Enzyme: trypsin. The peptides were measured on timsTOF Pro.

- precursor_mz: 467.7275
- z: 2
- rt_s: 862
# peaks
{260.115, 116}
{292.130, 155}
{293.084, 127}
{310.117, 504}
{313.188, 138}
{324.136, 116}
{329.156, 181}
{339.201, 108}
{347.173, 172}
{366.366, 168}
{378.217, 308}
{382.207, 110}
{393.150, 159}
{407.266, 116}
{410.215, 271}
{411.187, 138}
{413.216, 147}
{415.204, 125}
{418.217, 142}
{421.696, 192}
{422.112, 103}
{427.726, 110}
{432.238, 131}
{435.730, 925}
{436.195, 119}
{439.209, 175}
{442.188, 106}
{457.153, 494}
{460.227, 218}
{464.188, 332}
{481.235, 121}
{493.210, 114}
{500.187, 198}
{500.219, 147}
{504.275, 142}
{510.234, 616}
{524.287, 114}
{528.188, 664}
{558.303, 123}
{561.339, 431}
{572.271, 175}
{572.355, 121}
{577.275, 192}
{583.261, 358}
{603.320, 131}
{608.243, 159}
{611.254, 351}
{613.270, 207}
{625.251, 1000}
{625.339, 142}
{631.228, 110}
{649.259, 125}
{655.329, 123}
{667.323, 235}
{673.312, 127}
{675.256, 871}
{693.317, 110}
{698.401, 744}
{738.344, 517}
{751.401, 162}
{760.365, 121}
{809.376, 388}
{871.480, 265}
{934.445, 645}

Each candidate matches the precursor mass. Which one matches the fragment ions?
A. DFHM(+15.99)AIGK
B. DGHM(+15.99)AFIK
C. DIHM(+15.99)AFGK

Option B: DGHM(+15.99)AFIK.

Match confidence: 0.99
Marked peaks: p-CH4SO²⁺ at 435.730, b6 at 675.256, y6-CH4SO at 698.401, b5 at 528.188, p at 934.445, b3 at 310.117, b4 at 457.153, y5-CH4SO at 561.339, b5-CH4SO at 464.188, y7-CH4SO²⁺ at 378.217, y7²⁺ at 410.215, b4-CH4SO at 393.150, y5 at 625.339, y3 at 407.266